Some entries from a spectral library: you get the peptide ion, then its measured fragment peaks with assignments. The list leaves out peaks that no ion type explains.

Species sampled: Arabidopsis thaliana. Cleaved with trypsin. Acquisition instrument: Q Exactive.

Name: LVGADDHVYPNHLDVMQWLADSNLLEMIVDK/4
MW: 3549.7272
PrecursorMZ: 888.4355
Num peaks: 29
159.091 274 imm. W
185.164 87 a2
262.137 96 y2
361.205 103 y3
474.291 56 y4
605.330 92 y5
716.350 84 b13^2
734.370 193 y6
773.862 191 b14^2
807.393 87 b8
823.393 256 b15^2
847.461 286 y7
952.945 999 b17^2
960.542 101 y8
970.457 105 b9
1045.984 555 b18^2
1074.575 94 y9
1102.525 176 b19^2
1138.039 100 b20^2
1161.610 77 y10
1195.565 94 b21^2
1230.080 61 b22-H2O^2
1259.623 54 y11-NH3
1276.637 172 y11
1287.587 53 b23-NH3^2
1296.091 149 b23^2
1330.652 73 y12-NH3
1347.671 317 y12
1352.639 68 b24^2
Estimated probability: 99%